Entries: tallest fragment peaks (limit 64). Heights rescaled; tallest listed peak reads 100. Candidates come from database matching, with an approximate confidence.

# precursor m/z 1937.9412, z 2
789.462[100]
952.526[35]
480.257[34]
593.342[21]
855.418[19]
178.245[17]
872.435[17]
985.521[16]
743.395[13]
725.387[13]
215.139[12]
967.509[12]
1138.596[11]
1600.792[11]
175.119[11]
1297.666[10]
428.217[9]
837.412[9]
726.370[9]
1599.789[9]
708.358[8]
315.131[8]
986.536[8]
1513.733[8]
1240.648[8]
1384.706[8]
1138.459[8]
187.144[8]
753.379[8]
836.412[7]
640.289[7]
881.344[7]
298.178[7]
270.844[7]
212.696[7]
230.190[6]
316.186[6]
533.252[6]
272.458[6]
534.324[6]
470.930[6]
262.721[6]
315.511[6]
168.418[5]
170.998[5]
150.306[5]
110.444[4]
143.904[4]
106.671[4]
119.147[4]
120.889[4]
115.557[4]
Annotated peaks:
m/z 175.119: y1
m/z 480.257: y4
m/z 593.342: y5
m/z 789.462: y7
m/z 952.526: y8
m/z 1138.596: y9
m/z 215.139: b2
m/z 316.186: b3
m/z 743.395: b7
m/z 872.435: b8
m/z 985.521: b9
m/z 298.178: b3-H2O
m/z 725.387: b7-H2O
m/z 726.370: b7-NH3
m/z 855.418: b8-NH3
m/z 967.509: b9-H2O
m/z 187.144: a2
m/z 315.131: internal-ENA
m/z 428.217: internal-LENA
Peptide: TITLENAEIVVTAEN[Deamidated]C[Carbamidomethyl]PQYKSESGTWYPVIGTFR [20%]; or TITLENAEIVVTAENC[Carbamidomethyl]PQ[Deamidated]YKSESGTWYPVIGTFR [15%]
Localization is not certain.
Observed mass: 3873.868 Da

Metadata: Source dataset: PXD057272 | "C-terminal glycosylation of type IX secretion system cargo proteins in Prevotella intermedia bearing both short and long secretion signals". Sample: Prevotella intermedia ATCC 25611 = DSM 20706. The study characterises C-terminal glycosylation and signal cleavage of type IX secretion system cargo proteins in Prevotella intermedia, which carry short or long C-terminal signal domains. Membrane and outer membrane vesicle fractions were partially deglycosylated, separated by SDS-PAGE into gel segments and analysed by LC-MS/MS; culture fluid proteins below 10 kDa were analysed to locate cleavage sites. Anaerobic culture 24 h; membrane, vesicle and culture fluid fractions; partial TFMS deglycosylation; SDS-PAGE into 12 gel segments, in-gel trypsin digestion; nanoLC-MS/MS on Orbitrap Fusion Lumos with FAIMS (-25/-45 V), HCD and targeted CID. Proteins were cut into peptides with trypsin. Instrument used: Orbitrap Fusion Lumos.